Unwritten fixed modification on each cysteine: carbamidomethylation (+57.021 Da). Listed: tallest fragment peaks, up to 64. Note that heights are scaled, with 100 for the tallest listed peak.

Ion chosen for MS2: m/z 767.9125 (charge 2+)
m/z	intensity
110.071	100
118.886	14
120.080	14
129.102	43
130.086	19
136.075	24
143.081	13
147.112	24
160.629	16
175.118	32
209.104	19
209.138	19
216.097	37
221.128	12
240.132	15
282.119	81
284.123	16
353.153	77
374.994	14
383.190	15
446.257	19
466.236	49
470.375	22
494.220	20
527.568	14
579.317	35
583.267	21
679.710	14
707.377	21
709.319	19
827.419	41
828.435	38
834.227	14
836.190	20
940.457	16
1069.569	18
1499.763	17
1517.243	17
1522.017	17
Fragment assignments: 147.11 (y1); 446.26 (y4); 828.44 (y8); 1069.57 (y10); 282.12 (b3); 353.15 (b4); 466.24 (b5); 579.32 (b6); 707.38 (b7); 129.10 (y1-H2O); 130.09 (y1-NH3); 284.12 (int. PDA); 383.19 (int. PDAV); 583.27 (int. PDAVEA); 110.07 (immonium H)
Proposed peptide: SGHALLQPDAVEAVK 0.99
Modified residues: none; Chemical formula: C67H111N19O22; Calculated monoisotopic mass: 1533.8151 Da; Precursor mass error: -3.0 ppm; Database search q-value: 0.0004; Organism: Nitrospira moscoviensis; Neutral mass: 1533.810 Da; Order not fixed by the main ion series: S1-H3, P8-V11, E12-V14

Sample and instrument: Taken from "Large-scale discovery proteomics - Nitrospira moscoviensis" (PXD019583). The sample was sourced from Nitrospira moscoviensis. Recorded for this sample: run type: fraction series; strain: M-1; genome: NZ_CP011801.1; material: cells; medium: NOB mineral salts medium with nitrite; setting: membrane bioreactor, steady state; extract: soluble protein fraction, high pH reversed-phase fractionated; fraction: high pH fraction 3. Proteins were digested with trypsin. Analysis was carried out on Q Exactive.